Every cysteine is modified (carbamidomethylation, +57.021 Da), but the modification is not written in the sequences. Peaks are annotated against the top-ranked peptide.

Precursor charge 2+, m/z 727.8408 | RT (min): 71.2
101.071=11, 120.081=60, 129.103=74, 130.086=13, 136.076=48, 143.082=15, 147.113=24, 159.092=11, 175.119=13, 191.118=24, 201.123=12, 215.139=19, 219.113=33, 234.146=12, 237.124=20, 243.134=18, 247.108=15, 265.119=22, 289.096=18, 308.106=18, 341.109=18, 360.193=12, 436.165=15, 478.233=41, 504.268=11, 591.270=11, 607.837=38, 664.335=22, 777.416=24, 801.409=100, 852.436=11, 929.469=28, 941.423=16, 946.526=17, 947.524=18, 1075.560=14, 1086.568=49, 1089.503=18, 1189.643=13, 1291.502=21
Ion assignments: y1 +R 175.119; y5 591.270; y7 +PI 801.409; y8 +Q 929.469; y9 +C 1089.503; b2 +AF 219.113; a2 191.118; internal FCQ 436.165; immonium Q 101.071; immonium F 120.081
Candidate: AFFCQPISEEAR [99%]
Mods: only the fixed ones; Molecular formula: C64H95N17O20S; Calculated monoisotopic mass: 1453.6660 Da; Precursor error: +0.7 ppm; Share of listed intensity explained: 32%; Bonds covered: 6 of 11; From protein: Palmitoyltransferase (WBGene00305960, A0A8R1V5P1); Taxon: Pristionchus pacificus

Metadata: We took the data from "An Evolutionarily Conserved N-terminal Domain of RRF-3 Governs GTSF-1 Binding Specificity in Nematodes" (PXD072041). Organisms in this study: Caenorhabditis briggsae and Pristionchus pacificus. The digesting enzyme was trypsin. Peptides were fragmented with HCD and the spectra were recorded on Q Exactive Plus.